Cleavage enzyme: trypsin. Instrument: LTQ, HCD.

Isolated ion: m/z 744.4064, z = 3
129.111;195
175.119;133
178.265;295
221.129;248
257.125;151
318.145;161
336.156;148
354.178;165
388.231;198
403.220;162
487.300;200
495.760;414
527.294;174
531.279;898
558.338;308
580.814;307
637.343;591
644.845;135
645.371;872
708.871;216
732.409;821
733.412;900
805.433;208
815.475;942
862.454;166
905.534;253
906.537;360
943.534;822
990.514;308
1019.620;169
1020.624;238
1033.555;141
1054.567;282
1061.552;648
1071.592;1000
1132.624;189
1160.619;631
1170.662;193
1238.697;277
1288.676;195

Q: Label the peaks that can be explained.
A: y1 +R (175.12), y4 +AAA (388.23), y5 +V (487.30), y6 +A (558.34), y7 +S (645.37), y9 +AV (815.48), y10 +Q (943.53), y11 +Q (1071.59), y12 +V (1170.66), b6 (637.34), b8 +PA (805.43), b8++ (403.22), b9 +G (862.45), b10 +Q (990.51), b10++ (495.76), b11 +A (1061.55), b11++ (531.28), b12 +V (1160.62), b12++ (580.81), b13 +Q (1288.68), b13++ (644.85), b14++ +Q (708.87), y11-NH3 (1054.57), y11-H2O++ (527.29), a11 (1033.56), a12 (1132.62), int QQ (257.13), int QPAG (354.18)

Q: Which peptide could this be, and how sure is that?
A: RPPSAQPAGQAVQQAVSAVAAAR
Reliability: near certain, 99%

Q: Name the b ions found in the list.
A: b6, b8, b9, b10, b11, b12, b13 and b14.

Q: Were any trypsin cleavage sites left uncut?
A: No site was missed.